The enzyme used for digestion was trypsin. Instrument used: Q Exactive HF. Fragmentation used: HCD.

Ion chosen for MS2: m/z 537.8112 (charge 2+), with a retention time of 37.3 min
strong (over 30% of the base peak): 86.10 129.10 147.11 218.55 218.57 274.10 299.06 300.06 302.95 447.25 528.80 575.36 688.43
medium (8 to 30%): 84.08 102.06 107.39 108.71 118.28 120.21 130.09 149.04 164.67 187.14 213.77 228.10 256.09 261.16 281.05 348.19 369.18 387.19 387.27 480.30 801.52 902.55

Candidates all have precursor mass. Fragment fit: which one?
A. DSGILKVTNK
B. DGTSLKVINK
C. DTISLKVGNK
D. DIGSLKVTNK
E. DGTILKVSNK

E

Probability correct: 99%
Peak labels: 147.11 is y1, 261.16 is y2, 348.19 is y3, 447.25 is y4, 575.36 is y5, 688.43 is y6, 801.52 is y7, 480.30 is y9++, 274.10 is b3, 387.19 is b4, 129.10 is y1-H2O, 130.09 is y1-NH3, 256.09 is b3-H2O, 369.18 is b4-H2O, 528.80 is p-H2O++, 84.08 is Imm-K-NH3, 86.10 is Imm-L/I